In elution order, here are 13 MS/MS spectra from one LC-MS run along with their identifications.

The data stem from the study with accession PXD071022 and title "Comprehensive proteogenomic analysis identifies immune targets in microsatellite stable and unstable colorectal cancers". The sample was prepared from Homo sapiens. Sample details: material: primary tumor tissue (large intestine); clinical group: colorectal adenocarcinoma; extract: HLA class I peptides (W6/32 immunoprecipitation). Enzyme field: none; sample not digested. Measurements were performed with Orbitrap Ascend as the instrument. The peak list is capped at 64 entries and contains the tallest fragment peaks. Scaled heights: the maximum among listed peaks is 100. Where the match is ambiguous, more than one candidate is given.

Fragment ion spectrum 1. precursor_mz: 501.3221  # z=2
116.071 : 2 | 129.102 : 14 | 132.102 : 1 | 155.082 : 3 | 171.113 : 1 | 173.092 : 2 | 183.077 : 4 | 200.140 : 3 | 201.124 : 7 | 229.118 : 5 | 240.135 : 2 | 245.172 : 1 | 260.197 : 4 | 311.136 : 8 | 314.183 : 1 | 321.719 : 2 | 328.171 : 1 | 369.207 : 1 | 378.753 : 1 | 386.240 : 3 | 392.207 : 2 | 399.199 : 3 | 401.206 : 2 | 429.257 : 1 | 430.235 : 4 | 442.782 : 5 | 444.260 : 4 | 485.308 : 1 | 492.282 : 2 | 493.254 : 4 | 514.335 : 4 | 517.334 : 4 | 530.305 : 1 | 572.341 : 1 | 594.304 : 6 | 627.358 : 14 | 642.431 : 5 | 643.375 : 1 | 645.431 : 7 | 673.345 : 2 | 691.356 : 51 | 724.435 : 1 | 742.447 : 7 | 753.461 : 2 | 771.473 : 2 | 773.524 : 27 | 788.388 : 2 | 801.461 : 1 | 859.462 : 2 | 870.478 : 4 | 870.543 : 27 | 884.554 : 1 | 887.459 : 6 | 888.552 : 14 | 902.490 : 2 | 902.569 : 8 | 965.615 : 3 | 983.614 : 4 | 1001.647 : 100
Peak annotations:
- 132.10: y1 +L
- 260.20: y2 +K
- 517.33: y5 +SVA
- 645.43: y6 +K
- 773.52: y7 +K
- 902.57: y8 +E
- 229.12: b2 +VE
- 485.31: b4 +KK
- 572.34: b5 +S
- 742.45: b7 +VA
- 870.54: b8 +K
- 378.75: y7-17^2
- 884.55: y8-18
- 442.78: y8-18^2
- 724.44: b7-18
- 201.12: a2
- 386.24: int EKK
Candidate peptides:
#1 VEKKSVAKL [99%]
PTMs: none; Mass error: +1.6 ppm; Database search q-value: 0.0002; Observed mass: 1000.630 Da

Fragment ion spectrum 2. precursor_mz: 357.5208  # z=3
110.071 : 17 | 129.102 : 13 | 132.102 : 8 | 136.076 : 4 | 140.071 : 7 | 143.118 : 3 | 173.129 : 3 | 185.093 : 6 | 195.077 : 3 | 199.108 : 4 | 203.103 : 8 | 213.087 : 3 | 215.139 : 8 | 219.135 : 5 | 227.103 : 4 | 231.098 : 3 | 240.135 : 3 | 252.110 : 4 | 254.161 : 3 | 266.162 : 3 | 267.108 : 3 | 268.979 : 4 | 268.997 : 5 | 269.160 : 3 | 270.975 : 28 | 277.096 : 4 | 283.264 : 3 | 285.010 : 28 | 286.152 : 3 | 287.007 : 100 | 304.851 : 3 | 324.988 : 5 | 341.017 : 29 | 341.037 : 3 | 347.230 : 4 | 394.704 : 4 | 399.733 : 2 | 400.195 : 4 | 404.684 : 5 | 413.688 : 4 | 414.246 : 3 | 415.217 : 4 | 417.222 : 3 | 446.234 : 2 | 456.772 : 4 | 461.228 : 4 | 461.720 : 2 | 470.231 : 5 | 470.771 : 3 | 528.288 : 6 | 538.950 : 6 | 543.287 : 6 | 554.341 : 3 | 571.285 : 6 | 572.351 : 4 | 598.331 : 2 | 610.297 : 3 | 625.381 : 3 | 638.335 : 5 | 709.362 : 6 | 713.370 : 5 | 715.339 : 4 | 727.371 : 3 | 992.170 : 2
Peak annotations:
- 132.10: y1 +L
- 219.14: y2 +S
- 347.23: y3 +K
- 598.33: y5 +NH
- 727.37: y6 +E
- 470.23: b8^2
- 709.36: y6-18
- 461.23: b8-18^2
- 461.72: b8-17^2
- 215.14: a2
- 110.07: immonium H
Candidate peptides:
#1 LETENHKSL [90%]
PTMs: none; Mass error: +0.2 ppm; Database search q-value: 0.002; Observed mass: 1069.541 Da

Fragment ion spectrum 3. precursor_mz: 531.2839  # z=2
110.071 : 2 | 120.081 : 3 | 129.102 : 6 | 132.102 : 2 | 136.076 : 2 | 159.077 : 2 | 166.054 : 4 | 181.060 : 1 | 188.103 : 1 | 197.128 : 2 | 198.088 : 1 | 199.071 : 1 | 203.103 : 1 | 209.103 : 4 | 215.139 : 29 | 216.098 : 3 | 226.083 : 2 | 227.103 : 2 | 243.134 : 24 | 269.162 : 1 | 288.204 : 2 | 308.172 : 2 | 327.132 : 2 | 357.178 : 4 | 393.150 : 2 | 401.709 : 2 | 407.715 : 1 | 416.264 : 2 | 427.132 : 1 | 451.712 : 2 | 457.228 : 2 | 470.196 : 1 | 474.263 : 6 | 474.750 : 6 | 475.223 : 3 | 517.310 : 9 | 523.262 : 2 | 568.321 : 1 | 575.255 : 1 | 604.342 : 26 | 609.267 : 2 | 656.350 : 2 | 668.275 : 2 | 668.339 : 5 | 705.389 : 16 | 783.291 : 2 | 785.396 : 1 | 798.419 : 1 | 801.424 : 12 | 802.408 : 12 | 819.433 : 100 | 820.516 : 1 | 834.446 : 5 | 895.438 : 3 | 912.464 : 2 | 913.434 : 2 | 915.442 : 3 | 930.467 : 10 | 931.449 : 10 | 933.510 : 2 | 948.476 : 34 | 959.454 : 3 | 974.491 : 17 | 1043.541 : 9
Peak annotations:
- 132.10: y1 +L
- 288.20: y2 +R
- 416.26: y3 +Q
- 517.31: y4 +T
- 604.34: y5 +S
- 705.39: y6 +T
- 819.43: y7 +N
- 948.48: y8 +E
- 243.13: b2 +IE
- 357.18: b3 +N
- 930.47: b8
- 801.42: y7-18
- 802.41: y7-17
- 401.71: y7-17^2
- 931.45: y8-17
- 913.43: b8-17
- 215.14: a2
- 188.10: int NT-28
- 198.09: int NT-18
- 216.10: int NT
Candidate peptides:
#1 IENTSTQRL [99%]
PTMs: none; Mass error: +1.8 ppm; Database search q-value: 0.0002; Observed mass: 1060.553 Da

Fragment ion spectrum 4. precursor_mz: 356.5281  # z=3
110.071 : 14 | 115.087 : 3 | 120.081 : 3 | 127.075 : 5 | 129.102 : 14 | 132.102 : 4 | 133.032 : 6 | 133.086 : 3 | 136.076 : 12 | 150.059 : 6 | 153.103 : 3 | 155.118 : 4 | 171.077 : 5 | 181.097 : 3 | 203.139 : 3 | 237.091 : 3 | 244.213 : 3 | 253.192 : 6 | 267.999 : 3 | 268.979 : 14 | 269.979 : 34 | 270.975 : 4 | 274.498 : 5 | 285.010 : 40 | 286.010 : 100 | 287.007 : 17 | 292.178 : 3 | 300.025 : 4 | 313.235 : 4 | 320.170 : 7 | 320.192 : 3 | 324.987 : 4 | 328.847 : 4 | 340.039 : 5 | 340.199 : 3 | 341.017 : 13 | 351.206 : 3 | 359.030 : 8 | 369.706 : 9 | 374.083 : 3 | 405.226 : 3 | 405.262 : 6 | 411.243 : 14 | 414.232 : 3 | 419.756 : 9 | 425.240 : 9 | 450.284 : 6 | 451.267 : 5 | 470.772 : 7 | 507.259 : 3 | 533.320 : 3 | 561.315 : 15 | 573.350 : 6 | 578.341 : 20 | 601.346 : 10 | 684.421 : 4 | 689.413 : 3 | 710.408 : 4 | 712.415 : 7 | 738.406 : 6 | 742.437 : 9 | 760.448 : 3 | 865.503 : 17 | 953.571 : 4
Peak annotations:
- 150.06: y1 +M
- 237.09: y2 +S
- 507.26: y5 +KAA
- 320.17: b2 +RY
- 561.32: b4 +LQ
- 689.41: b5 +K
- 760.45: b6 +A
- 742.44: b6-18
- 292.18: a2
- 405.26: a3
- 533.32: a4
- 136.08: immonium Y
Candidate peptides:
#1 RYLQKAASM [90%]
PTMs: none; Mass error: +2.9 ppm; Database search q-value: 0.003; Observed mass: 1066.562 Da

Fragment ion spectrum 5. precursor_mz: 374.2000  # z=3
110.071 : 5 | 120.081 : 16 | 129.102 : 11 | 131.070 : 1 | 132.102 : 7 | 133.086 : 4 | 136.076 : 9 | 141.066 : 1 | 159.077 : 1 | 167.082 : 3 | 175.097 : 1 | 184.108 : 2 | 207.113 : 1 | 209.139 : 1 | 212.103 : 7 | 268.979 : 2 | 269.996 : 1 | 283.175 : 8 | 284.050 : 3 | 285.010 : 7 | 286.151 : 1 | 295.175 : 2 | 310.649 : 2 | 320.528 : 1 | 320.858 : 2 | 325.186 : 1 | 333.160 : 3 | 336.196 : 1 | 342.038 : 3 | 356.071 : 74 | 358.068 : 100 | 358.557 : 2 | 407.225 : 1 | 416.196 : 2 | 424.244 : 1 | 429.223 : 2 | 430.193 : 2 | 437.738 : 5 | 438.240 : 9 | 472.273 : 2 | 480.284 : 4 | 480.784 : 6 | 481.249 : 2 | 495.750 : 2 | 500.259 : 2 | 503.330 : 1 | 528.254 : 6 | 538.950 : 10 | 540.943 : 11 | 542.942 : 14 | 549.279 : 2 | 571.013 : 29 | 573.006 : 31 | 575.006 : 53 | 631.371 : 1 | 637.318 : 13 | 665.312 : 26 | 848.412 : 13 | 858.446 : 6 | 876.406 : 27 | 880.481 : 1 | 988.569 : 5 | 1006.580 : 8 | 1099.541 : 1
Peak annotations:
- 132.10: y1 +L
- 286.15: b2 +RE
- 528.25: b4 +NQ
- 665.31: b5 +H
- 333.16: b5^2
- 876.41: b7 +PN
- 430.19: b7-17^2
- 500.26: a4
- 637.32: a5
- 848.41: a7
- 110.07: immonium H
Candidate peptides:
#1 RENQHPNLL [90%]
PTMs: none; Mass error: -0.3 ppm; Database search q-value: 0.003; Observed mass: 1119.578 Da

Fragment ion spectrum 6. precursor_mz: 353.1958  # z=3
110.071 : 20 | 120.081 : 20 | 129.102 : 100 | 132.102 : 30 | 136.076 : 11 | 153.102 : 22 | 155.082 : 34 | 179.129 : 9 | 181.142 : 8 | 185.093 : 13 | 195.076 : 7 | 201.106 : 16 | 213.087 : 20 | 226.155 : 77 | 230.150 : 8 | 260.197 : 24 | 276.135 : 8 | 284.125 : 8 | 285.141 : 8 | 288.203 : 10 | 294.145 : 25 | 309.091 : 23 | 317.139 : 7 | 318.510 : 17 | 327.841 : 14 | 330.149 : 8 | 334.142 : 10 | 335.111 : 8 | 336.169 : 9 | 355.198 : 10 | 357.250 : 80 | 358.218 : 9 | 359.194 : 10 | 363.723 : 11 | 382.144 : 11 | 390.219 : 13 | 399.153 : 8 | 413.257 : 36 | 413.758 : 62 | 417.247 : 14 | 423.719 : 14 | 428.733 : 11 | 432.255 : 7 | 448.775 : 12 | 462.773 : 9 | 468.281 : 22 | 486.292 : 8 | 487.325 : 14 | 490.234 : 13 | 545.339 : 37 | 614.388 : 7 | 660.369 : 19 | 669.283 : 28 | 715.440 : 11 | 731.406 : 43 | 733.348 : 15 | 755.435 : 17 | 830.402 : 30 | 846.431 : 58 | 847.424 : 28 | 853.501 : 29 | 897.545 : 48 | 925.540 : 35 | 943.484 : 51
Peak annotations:
- 132.10: y1 +L
- 260.20: y2 +K
- 357.25: y3 +P
- 179.13: y3^2
- 486.29: y4 +E
- 614.39: y5 +K
- 715.44: y6 +T
- 358.22: y6^2
- 468.28: y4-18
- 195.08: b2-17
Candidate peptides:
#1 NPMTKEPKL [90%]
PTMs: none; Mass error: +1.7 ppm; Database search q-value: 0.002; Observed mass: 1056.566 Da

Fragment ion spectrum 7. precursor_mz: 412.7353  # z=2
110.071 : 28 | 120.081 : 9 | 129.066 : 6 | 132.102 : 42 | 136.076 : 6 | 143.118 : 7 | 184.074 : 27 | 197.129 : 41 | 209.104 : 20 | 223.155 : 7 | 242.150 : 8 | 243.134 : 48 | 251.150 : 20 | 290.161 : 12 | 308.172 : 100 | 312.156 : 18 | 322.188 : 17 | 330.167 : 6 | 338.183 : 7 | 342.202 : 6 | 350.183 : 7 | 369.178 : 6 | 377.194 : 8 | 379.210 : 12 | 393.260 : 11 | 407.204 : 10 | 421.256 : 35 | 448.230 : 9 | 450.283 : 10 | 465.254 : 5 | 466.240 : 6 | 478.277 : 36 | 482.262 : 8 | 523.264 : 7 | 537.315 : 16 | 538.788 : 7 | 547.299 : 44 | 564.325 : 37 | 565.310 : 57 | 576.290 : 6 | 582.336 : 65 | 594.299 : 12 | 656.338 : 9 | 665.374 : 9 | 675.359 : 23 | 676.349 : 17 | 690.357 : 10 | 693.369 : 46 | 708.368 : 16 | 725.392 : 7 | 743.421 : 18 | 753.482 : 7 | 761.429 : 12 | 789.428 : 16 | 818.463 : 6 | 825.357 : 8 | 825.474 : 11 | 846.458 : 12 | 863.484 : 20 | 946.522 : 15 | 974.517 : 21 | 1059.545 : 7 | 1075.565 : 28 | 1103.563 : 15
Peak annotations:
- 132.10: y1 +L
- 725.39: y7
- 308.17: b3 +VAH
- 421.26: b4 +L
- 478.28: b5 +G
- 565.31: b6 +S
- 693.37: b7 +Q
- 242.15: y2-18
- 243.13: y2-17
- 330.17: y3-17
- 708.37: y7-17
- 290.16: b3-18
- 547.30: b6-18
- 675.36: b7-18
- 338.18: b7-18^2
- 143.12: a2
- 393.26: a4
- 450.28: a5
- 537.32: a6
- 665.37: a7
- 209.10: int AH
- 223.16: int HL-28
- 251.15: int HL
- 322.19: int AHL
- 379.21: int AHLG
- 110.07: immonium H
Candidate peptides:
#1 VAHLGSQL [99%]
PTMs: none; Mass error: +1.0 ppm; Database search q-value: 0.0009; Observed mass: 823.456 Da

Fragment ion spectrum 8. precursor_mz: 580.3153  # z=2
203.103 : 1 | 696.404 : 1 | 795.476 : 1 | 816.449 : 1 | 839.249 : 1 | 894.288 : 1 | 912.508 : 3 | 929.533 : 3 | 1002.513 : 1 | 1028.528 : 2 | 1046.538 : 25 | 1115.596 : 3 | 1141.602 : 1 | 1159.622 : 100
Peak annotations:
- 929.53: y7
- 1028.53: b8
- 912.51: y7-17
- 203.10: a2
- 1159.62: precursor
Candidate peptides:
#1 TEWERVARL [90%]
PTMs: none; Mass error: +1.3 ppm; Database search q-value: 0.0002; Observed mass: 1158.616 Da

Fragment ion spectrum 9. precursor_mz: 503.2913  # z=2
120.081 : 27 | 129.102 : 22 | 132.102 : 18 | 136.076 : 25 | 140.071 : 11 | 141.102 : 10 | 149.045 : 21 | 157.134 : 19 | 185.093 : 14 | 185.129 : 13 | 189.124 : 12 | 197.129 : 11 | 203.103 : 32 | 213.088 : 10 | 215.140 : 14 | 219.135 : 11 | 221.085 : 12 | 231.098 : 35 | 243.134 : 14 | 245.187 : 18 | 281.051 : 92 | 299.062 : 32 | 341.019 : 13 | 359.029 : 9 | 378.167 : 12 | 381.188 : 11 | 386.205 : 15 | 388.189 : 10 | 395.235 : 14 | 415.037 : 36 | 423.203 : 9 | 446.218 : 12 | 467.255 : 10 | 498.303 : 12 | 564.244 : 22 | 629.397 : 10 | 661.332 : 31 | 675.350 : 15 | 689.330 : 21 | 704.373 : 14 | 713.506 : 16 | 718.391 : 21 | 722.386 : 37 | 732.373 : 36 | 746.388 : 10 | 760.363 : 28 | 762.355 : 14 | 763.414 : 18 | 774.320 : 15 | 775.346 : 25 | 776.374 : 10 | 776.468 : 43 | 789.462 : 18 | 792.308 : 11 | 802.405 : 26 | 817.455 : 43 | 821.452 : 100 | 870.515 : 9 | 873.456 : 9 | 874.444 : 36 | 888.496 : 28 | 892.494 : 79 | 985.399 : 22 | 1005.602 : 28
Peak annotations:
- 189.12: y2 +AV
- 722.39: y6
- 821.45: y7 +V
- 892.49: y8 +A
- 185.13: b2 +IA
- 718.39: b6
- 817.46: b7 +V
- 888.50: b8 +A
- 704.37: y6-18
- 157.13: a2
- 789.46: a7
- 136.08: immonium Y
Candidate peptides:
#1 IAVDRYVAV [99%]
PTMs: none; Mass error: +2.5 ppm; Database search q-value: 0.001; Observed mass: 1004.568 Da

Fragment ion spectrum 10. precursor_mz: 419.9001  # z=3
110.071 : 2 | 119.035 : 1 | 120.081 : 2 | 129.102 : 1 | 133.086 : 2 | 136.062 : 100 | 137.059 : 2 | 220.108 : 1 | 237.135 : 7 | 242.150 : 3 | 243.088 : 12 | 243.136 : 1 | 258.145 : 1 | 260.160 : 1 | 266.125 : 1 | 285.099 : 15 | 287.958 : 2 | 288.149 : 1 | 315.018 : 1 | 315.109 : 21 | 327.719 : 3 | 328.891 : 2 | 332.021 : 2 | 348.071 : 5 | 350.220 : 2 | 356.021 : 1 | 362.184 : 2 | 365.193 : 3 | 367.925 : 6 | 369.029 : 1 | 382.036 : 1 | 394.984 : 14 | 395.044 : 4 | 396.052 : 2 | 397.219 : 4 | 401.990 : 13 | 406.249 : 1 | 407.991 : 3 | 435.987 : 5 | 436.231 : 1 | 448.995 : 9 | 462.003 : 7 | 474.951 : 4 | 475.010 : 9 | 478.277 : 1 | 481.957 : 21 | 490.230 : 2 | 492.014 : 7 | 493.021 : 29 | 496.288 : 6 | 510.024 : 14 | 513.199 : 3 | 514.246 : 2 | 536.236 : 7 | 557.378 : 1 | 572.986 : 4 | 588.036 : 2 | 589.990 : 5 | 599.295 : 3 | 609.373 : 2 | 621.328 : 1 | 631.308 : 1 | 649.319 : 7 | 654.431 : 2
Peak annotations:
- 260.16: y2 +QL
- 397.22: y3 +H
- 496.29: y4 +V
- 609.37: y5 +I
- 258.15: b2 +KE
- 536.24: b4 +YD
- 649.32: b5 +L
- 242.15: y2-18
- 243.14: y2-17
- 478.28: y4-18
- 631.31: b5-18
- 621.33: a5
- 110.07: immonium H
Candidate peptides:
#1 KEYDLIVHQL [90%]
PTMs: none; Mass error: +1.6 ppm; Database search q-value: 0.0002; Observed mass: 1256.678 Da

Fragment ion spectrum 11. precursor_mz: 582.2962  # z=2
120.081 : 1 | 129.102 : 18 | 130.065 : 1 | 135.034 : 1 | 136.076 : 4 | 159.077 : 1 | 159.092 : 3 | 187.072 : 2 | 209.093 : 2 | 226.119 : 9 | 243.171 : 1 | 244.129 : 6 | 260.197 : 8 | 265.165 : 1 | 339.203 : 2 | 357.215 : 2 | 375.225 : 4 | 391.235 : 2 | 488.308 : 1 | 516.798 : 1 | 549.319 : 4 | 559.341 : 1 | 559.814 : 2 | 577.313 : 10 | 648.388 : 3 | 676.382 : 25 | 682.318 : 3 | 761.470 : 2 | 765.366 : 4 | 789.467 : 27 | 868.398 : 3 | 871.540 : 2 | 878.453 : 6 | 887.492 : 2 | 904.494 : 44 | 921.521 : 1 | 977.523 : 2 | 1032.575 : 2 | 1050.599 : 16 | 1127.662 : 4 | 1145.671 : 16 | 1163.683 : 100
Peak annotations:
- 765.37: y5
- 878.45: y6 +L
- 977.52: y7 +V
- 187.07: b2 +GE
- 159.08: a2
- 120.08: immonium F
- 159.09: immonium W
Candidate peptides:
#1 GEVLERWQF [90%]
PTMs: none; Mass error: +0.6 ppm; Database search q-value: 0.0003; Observed mass: 1162.578 Da

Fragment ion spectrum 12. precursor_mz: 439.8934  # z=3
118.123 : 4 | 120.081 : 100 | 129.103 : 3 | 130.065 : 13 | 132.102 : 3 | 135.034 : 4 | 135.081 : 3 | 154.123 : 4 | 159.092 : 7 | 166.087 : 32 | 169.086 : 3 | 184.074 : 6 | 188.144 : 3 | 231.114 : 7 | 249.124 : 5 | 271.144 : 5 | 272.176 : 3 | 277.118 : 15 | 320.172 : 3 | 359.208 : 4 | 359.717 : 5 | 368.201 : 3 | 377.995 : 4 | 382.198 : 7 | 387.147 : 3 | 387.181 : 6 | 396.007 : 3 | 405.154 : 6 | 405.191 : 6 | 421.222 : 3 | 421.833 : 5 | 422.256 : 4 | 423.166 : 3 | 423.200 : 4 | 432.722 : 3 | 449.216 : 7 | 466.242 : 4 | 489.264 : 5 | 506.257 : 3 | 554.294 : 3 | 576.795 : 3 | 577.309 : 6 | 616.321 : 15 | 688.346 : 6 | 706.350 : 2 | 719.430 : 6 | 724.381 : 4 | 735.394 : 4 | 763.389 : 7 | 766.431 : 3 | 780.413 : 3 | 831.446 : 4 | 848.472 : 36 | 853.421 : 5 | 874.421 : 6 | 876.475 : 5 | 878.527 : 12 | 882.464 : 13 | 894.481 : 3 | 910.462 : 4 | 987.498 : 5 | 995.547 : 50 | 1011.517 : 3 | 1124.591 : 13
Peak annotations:
- 166.09: y1 +F
- 320.17: b2 +RY
- 449.22: b3 +E
- 577.31: b4 +K
- 763.39: b5 +W
- 382.20: b5^2
- 876.48: b6 +I
- 576.80: b8^2 +FE
- 277.12: y2-18
- 421.22: a3
- 735.39: a5
- 120.08: immonium F
- 159.09: immonium W
Candidate peptides:
#1 RYEKWIFEF [99%]
PTMs: none; Mass error: +2.3 ppm; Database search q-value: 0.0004; Observed mass: 1316.658 Da

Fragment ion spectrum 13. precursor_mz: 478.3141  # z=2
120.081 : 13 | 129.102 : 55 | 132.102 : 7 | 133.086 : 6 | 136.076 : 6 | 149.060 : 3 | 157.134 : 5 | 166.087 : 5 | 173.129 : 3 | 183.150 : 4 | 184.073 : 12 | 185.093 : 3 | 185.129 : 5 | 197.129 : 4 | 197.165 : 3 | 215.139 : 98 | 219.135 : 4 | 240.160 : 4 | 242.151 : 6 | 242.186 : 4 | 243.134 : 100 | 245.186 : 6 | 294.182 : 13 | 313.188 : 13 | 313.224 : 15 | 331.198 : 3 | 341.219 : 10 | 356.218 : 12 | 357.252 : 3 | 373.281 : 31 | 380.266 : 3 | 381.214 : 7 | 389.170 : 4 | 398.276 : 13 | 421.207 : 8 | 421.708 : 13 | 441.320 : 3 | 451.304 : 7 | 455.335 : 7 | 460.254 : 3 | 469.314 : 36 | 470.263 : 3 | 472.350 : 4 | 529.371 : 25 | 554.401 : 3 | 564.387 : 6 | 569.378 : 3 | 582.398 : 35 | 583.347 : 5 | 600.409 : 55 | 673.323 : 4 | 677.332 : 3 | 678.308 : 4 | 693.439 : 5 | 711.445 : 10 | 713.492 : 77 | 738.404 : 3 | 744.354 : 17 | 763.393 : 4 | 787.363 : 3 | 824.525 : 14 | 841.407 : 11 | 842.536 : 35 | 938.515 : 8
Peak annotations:
- 132.10: y1 +L
- 245.19: y2 +L
- 373.28: y3 +K
- 472.35: y4 +V
- 529.37: y5 +G
- 600.41: y6 +A
- 713.49: y7 +I
- 357.25: y7^2
- 842.54: y8 +E
- 243.13: b2 +IE
- 356.22: b3 +I
- 583.35: b6 +AGV
- 711.45: b7 +K
- 824.53: b8 +L
- 215.14: a2
- 157.13: int IA-28
- 185.13: int IA
- 242.15: int IAG
- 242.19: int KL
- 341.22: int IAGV
- 398.28: int GVKL
Candidate peptides:
#1 IEIAGVKLL [99%]
PTMs: none; Mass error: +2.4 ppm; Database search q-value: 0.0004; Observed mass: 954.614 Da